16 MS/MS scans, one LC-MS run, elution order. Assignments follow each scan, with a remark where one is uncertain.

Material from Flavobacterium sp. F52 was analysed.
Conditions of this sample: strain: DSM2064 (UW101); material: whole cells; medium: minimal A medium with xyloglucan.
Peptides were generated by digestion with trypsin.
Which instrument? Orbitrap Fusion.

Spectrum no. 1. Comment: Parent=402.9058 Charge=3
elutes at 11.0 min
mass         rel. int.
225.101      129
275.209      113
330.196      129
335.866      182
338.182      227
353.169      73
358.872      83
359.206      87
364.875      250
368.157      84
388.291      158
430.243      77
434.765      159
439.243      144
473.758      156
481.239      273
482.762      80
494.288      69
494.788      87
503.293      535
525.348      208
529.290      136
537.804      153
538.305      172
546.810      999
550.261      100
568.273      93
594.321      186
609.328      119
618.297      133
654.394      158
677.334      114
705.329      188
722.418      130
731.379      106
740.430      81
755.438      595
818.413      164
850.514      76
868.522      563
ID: unidentified
A peptide near this m/z would explain some peaks: ISHLTEHLKK (3+), giving y2 275.21, b3 338.18, y3 388.29, y4 525.35, y5 654.39, y6 755.44, b7 818.41, y7 868.52

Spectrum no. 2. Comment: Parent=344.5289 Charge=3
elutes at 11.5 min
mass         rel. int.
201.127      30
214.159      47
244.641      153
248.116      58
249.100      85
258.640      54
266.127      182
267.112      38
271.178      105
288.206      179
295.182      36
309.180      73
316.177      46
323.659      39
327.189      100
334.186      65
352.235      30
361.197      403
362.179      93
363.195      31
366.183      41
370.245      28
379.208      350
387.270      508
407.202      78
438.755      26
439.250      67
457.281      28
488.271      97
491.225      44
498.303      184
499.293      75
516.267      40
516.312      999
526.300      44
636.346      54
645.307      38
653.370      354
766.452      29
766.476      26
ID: HQLHEVIR - 0.99
Marked peaks:
- b2-H2O, 248.12
- b2-NH3, 249.10
- b4++, 258.64
- b2, 266.13
- y2-NH3, 271.18
- y2, 288.21
- y5++, 327.19
- b3-H2O, 361.20
- b3-NH3, 362.18
- y3-NH3, 370.25
- b3, 379.21
- y3, 387.27
- y7-H2O++, 438.76
- y7-NH3++, 439.25
- a4, 488.27
- y4-H2O, 498.30
- y4-NH3, 499.29
- b4, 516.27
- y4, 516.31
- y5-NH3, 636.35
- b5, 645.31
- y5, 653.37
- y6, 766.45

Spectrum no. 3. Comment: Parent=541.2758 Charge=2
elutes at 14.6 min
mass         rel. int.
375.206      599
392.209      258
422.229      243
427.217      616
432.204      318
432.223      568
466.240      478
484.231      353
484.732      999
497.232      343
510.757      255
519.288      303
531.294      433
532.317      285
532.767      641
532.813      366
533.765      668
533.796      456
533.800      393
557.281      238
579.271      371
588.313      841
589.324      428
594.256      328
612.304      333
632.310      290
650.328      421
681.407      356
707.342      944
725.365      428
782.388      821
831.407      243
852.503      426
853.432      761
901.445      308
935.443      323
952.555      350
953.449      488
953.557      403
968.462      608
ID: IDAGHGVGPMK - 0.99
Marked peaks:
- y3, 375.21
- y9++, 427.22
- y4, 432.22
- y10++, 484.73
- y5, 531.29
- p-NH3++, 532.77
- y6, 588.31
- b7-H2O, 632.31
- b7, 650.33
- b8, 707.34
- y7, 725.37
- y8, 782.39
- y9, 853.43
- b10, 935.44
- y10, 968.46

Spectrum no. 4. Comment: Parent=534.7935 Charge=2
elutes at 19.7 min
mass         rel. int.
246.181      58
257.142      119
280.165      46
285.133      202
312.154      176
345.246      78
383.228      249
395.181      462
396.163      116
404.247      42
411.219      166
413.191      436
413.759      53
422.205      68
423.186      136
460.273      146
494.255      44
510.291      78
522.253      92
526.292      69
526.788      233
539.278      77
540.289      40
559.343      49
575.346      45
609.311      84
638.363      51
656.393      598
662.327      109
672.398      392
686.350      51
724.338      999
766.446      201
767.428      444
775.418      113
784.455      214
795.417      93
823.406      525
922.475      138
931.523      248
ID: HFQPVDVVK - 0.99
Marked peaks:
- y2, 246.18
- a2, 257.14
- b2, 285.13
- internal PVD, 312.15
- y3, 345.25
- b3-H2O, 395.18
- b3-NH3, 396.16
- internal PVDV, 411.22
- b3, 413.19
- y4, 460.27
- internal PVDVV, 510.29
- y5, 559.34
- b5, 609.31
- y6, 656.39
- b6, 724.34
- y7-H2O, 766.45
- y7-NH3, 767.43
- y7, 784.46
- b7, 823.41
- b8, 922.48
- y8, 931.52

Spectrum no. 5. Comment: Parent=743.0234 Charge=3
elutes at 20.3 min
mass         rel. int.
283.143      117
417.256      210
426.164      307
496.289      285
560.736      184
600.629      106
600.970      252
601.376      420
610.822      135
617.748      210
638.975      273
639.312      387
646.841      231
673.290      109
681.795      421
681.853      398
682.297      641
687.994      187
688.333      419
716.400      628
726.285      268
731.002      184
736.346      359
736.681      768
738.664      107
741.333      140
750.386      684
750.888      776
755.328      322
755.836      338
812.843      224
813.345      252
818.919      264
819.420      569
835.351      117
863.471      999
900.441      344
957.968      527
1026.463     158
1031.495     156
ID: unidentified
A peptide near this m/z would explain some peaks: YFDYHHAANDKFDAINKR (3+), giving y3 417.26, b3 426.16, y5 601.38, b5 726.29, y7 863.47

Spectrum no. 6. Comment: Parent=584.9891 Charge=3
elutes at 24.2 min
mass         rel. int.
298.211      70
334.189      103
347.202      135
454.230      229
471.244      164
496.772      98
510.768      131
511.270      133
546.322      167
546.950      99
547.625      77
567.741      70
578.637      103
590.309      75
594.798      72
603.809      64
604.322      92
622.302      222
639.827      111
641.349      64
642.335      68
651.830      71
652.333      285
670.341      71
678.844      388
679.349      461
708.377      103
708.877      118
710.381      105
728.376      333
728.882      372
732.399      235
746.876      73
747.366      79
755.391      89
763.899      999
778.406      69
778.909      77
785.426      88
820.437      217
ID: LLAVINSQEHFEKPK - 0.90
Marked peaks:
- b3, 298.21
- y10++, 622.30
- y11++, 678.84
- y11++ 13C, 679.35
- y12++, 728.38
- y12++ 13C, 728.88
- y13++, 763.90
- y6, 785.43
- y14++, 820.44

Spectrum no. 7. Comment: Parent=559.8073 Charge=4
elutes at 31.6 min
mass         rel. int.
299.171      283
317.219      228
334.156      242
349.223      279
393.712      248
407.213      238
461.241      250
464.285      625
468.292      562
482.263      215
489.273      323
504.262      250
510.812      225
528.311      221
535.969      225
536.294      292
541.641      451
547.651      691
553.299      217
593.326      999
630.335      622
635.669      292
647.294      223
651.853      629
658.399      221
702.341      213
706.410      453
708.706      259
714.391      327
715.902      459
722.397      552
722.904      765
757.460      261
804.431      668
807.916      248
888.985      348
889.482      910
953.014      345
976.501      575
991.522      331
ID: IAFQGLYPNKKPQLTFDQK - 0.90
Marked peaks:
- y13+++, 536.29
- y16+++, 635.67
- y12++, 722.40
- y12++ 13C, 722.90
- y15++, 888.99
- y16++, 953.01
- y8, 976.50

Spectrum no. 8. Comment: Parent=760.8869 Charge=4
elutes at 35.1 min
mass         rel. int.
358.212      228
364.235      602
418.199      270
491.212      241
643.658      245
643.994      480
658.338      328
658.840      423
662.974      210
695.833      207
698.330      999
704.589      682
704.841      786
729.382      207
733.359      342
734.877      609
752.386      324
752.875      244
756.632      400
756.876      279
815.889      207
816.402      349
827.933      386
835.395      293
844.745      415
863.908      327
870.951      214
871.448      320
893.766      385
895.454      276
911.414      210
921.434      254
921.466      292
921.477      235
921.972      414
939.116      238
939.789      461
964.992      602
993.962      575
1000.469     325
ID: LIHFSETNGLSTSGKPFIIYHTYDTAK - 0.90
Marked peaks:
- internal PFI, 358.21
- b3, 364.24
- y7++, 418.20
- y17+++, 643.66
- y17+++ 13C, 643.99
- y6, 698.33
- y12++, 734.88
- p-NH3++++, 756.63
- y7, 835.40
- y15++, 870.95
- y15++ 13C, 871.45
- y16++, 921.48
- y16++ 13C, 921.97
- y17++, 964.99

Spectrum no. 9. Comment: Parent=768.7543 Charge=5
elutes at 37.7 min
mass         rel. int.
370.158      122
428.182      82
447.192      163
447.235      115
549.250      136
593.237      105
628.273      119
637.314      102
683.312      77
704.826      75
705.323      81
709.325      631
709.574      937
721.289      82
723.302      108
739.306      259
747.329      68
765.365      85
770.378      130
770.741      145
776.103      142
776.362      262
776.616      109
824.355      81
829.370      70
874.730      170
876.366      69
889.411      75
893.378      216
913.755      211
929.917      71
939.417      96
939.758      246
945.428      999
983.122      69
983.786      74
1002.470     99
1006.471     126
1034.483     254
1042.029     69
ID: NFTM(+15.99)TQPGLPDTNIQDHSGYLQFEHKFDDNWK - 0.90
Marked peaks:
- y3, 447.24
- b5-H2O, 593.24
- y10++, 683.31
- b6-H2O, 721.29
- b6, 739.31
- y6, 824.36
- y21+++, 874.73
- b8, 893.38
- y23+++, 945.43
- y24+++, 983.12
- b9, 1006.47
- y26+++, 1034.48

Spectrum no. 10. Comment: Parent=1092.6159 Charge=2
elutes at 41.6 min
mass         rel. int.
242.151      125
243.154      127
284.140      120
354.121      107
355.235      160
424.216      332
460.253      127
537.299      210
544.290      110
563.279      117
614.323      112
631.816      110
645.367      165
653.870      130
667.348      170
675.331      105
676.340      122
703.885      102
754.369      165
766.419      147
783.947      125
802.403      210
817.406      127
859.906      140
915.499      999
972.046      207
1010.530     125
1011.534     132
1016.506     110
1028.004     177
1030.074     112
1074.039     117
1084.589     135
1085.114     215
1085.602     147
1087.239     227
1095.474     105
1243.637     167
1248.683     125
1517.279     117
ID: LQIPENIKEQLIVELYNK - 0.90
Marked peaks:
- b2, 242.15
- b3, 355.24
- y3, 424.22
- y4, 537.30
- b11-NH3++, 645.37
- b11++, 653.87
- y15++, 915.50
- y16++, 972.05
- y10, 1248.68

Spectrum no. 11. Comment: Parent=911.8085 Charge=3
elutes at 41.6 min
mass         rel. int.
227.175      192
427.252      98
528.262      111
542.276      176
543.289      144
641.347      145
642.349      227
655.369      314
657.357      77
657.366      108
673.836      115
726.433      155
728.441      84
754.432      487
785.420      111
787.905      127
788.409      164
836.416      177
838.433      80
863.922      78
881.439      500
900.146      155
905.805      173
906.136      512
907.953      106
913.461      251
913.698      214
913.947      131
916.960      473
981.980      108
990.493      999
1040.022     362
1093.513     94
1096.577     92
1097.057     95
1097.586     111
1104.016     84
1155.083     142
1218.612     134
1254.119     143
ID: not identified

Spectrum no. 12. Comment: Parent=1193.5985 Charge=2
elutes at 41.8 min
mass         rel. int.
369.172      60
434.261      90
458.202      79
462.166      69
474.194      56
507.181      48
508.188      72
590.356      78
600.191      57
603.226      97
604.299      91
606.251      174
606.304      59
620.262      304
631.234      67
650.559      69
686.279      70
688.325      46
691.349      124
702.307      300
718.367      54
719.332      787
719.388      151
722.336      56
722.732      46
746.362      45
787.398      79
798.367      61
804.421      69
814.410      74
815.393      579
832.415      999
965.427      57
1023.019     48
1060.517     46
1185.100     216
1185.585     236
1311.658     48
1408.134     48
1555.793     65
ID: LDNNYVLPFNTFTQEGVTVSK - 0.90
Marked peaks:
- y4, 434.26
- internal DNNY, 507.18
- y6, 590.36
- b5-NH3, 603.23
- b5, 620.26
- b6-NH3, 702.31
- b6, 719.33
- y7, 719.39
- a7, 804.42
- b7-H2O, 814.41
- b7-NH3, 815.39
- b7, 832.42
- p-NH3++, 1185.10

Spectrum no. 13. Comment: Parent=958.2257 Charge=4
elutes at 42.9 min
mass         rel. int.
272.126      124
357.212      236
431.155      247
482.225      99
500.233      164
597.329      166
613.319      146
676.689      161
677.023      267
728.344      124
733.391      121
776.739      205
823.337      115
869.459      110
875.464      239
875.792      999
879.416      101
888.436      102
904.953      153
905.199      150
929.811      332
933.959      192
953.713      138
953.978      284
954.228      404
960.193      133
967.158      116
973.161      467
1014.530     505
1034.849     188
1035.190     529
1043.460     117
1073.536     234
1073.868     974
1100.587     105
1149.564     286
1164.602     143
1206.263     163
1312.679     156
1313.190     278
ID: VDGLDLDWEYPSIEGLPGHLYQAADKPNFTELVK - 0.60
Marked peaks:
- b3, 272.13
- internal DWE, 431.16
- b5-H2O, 482.23
- b5, 500.23
- b6, 613.32
- y18+++, 676.69
- y18+++ 13C, 677.02
- b7, 728.34
- y20+++, 733.39
- y24+++, 875.46
- y25+++, 929.81
- p-H2O++++, 953.71
- p-NH3++++, 953.98
- p-NH3++++ 13C, 954.23
- y18++, 1014.53
- y27+++, 1034.85
- y27+++ 13C, 1035.19
- b9, 1043.46
- y24++, 1312.68
- y24++ 13C, 1313.19

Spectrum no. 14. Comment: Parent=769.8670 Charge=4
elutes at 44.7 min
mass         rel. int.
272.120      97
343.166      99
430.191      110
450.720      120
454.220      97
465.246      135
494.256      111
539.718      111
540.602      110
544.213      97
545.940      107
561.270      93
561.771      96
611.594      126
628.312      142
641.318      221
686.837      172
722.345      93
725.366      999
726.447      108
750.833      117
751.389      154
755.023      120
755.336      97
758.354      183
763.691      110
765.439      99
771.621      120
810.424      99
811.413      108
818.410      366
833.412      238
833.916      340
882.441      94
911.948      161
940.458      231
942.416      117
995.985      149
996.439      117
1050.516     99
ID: DLHVLMTDSQDWWPADFGHYGGLFIR - 0.60
Marked peaks:
- b8-H2O++, 454.22
- b4, 465.25
- y14+++, 545.94
- b10-H2O++, 561.77
- y11++, 641.32
- y13++, 725.37
- b7, 810.42
- y14++, 818.41

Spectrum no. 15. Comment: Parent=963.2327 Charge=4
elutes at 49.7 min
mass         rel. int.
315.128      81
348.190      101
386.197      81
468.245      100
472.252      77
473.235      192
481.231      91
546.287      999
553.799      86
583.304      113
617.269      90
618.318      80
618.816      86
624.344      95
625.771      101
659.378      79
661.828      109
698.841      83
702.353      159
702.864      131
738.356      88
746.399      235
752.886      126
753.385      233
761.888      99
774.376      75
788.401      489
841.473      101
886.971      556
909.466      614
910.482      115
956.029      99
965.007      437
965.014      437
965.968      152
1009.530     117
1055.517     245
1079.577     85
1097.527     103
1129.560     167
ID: not identified

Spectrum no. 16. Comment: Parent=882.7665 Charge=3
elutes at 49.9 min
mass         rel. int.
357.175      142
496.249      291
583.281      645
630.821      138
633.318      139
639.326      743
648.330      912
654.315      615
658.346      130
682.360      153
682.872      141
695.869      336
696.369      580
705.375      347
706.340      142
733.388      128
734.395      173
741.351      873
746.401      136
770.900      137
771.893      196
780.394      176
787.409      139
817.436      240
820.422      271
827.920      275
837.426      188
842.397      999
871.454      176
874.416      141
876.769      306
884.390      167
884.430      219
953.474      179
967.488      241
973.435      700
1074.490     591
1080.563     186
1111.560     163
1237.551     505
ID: no peptide assigned
A peptide near this m/z would explain some peaks: KENFTISFINTIYTMTSASSSFR (3+), giving y4 496.25, y5 583.28, b6 733.39, y7 741.35, b7 820.42, y8 842.40, b8 967.49, y9 973.44, y10 1074.49, y11 1237.55